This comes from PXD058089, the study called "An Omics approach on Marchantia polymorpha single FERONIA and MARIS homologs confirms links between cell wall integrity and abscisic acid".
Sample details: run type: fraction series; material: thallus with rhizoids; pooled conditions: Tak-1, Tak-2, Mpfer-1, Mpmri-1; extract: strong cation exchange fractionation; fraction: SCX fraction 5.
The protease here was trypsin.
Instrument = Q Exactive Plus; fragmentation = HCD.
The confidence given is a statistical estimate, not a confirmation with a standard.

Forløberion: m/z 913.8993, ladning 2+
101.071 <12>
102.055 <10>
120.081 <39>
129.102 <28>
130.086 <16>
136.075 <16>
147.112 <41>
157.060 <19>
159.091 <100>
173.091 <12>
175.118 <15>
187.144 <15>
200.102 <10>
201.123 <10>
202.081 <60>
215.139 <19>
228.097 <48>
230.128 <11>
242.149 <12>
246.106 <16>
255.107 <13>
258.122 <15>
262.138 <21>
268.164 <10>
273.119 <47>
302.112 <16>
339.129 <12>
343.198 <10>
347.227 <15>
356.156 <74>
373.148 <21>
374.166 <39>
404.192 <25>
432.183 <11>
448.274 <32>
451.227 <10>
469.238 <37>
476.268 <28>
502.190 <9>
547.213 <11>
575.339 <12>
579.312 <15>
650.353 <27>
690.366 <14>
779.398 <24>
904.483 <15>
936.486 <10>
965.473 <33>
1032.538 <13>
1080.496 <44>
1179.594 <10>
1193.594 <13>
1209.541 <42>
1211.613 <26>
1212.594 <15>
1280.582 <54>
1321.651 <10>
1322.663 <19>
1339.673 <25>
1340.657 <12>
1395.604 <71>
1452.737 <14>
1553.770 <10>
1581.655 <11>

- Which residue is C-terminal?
  Lysine, symbol K.

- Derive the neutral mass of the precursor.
  First m/z − 1.00728, then × 2: 1825.784 Da.

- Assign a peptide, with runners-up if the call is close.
  1) SSAWDAEDWEAMTTVK [99%]

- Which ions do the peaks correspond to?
  imm. E (102.055) | y1-H2O (129.102) | y1-NH3 (130.086) | y1 (147.112) | b2-H2O (157.060) | imm. W (159.091) | TV internal (201.123) | b3-H2O (228.097) | AW-CO internal (230.128) | b3 (246.106) | AW internal (258.122) | WD internal (302.112) | y3 (347.227) | AWD internal (373.148) | a4 (404.192) | b4 (432.183) | y4 (448.274) | WDAE internal (502.190) | b5 (547.213) | y5 (579.312) | y6 (650.353) | y7 (779.398) | y8 (965.473) | y9 (1080.496) | y10 (1209.541) | y11 (1280.582) | y12 (1395.604)

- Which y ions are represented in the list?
  y1, y3, y4, y5, y6, y7, y8, y9, y10, y11 and y12.